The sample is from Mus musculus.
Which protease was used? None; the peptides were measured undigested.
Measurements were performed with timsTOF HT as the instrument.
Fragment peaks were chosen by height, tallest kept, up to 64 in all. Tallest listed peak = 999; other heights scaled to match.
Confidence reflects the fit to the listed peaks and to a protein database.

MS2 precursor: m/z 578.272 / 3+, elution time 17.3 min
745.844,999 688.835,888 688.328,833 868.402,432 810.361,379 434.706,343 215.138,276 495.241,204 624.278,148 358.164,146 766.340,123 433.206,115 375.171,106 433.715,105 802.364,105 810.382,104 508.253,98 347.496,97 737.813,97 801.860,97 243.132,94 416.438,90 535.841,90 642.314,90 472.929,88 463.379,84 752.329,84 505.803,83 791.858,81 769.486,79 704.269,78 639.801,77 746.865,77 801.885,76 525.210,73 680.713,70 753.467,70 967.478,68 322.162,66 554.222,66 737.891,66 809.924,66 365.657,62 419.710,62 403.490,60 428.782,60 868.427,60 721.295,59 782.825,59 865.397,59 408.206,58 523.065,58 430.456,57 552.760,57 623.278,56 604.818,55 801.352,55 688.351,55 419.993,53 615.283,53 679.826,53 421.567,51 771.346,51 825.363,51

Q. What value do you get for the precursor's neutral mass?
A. Applying (m/z − 1.00728) × 3 yields 1731.794 Da.

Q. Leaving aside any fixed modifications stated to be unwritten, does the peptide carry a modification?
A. No modification to report.

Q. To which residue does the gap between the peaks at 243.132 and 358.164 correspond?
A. Here the gap is 115.032, a match for aspartate (D) with its residue mass of 115.027.

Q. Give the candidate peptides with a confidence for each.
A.
- IEDPSSHVPEFSSSSK | very high

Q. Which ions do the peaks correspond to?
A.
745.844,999[y14^2+] 688.835,888[y13^2+ M+1] 688.328,833[y13^2+] 868.402,432[y8] 810.361,379[y15^2+] 434.706,343[y8^2+] 215.138,276[a2] 495.241,204[y5] 624.278,148[unassigned] 358.164,146[b3] 766.340,123[b7] 433.206,115[b8^2+] 375.171,106[unassigned] 433.715,105[unassigned] 802.364,105[y15-NH3^2+ M+1] 810.382,104[unassigned] 508.253,98[PSSHV internal] 347.496,97[unassigned] 737.813,97[unassigned] 801.860,97[y15-NH3^2+] 243.132,94[b2] 416.438,90[unassigned] 535.841,90[unassigned] 642.314,90[y6] 472.929,88[unassigned] 463.379,84[unassigned] 752.329,84[unassigned] 505.803,83[unassigned] 791.858,81[unassigned] 769.486,79[unassigned] 704.269,78[unassigned] 639.801,77[y12^2+] 746.865,77[unassigned] 801.885,76[unassigned] 525.210,73[unassigned] 680.713,70[unassigned] 753.467,70[unassigned] 967.478,68[y9] 322.162,66[unassigned] 554.222,66[unassigned] 737.891,66[unassigned] 809.924,66[unassigned] 365.657,62[unassigned] 419.710,62[unassigned] 403.490,60[unassigned] 428.782,60[unassigned] 868.427,60[unassigned] 721.295,59[unassigned] 782.825,59[unassigned] 865.397,59[b8] 408.206,58[y4] 523.065,58[unassigned] 430.456,57[unassigned] 552.760,57[y10^2+] 623.278,56[unassigned] 604.818,55[unassigned] 801.352,55[y15-H2O^2+] 688.351,55[unassigned] 419.993,53[unassigned] 615.283,53[unassigned] 679.826,53[y13-NH3^2+] 421.567,51[unassigned] 771.346,51[y7] 825.363,51[unassigned]

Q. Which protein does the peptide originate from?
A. Fibrinogen alpha chain (Fga, E9PV24), residues 496 to 511; it is shared, with other genes numbering 1.

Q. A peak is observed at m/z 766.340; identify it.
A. For m/z 766.340, the assignment is b7: the first 7 residues (IEDPSSH), charge 1+.

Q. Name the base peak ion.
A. Assignment for m/z 745.844: y14^2+, i.e. the last 14 residues (DPSSHVPEFSSSSK), charge 2+.

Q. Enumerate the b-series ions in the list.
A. b2, b3, b7 and b8.